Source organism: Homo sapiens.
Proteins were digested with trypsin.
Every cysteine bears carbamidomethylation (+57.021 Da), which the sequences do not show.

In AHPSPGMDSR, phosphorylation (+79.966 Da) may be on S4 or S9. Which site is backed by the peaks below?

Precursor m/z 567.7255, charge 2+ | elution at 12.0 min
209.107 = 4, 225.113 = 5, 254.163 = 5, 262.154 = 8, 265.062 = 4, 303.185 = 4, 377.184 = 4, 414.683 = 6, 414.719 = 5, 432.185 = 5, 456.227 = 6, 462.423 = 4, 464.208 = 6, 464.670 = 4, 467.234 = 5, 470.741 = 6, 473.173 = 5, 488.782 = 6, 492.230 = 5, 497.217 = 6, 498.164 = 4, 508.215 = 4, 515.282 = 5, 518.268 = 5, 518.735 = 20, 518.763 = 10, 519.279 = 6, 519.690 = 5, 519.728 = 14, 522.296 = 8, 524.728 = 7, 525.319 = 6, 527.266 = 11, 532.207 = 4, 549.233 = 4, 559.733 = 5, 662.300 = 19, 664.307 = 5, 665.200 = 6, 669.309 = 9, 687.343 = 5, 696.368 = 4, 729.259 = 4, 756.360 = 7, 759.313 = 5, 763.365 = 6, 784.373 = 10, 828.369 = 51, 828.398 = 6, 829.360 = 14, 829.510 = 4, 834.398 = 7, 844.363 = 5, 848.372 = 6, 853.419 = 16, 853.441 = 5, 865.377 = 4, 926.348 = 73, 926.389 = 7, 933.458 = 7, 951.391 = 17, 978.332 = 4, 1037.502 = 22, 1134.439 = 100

y2 at 262.154, y3 at 377.184 and y6 at 662.300 will fit S4 but will not fit S9. The modification is located at S4, i.e. AHPS(ph)PGMDSR.

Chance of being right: 0.99
Interpreted peaks: 262.154 y2; 377.184 y3; 508.215 y4; 662.300 y6; 926.348 y8; 532.207 y9 2+; 209.107 b2; 828.369 y8-H3PO4; 414.683 y8-H3PO4 2+; 518.735 precursor-H3PO4 2+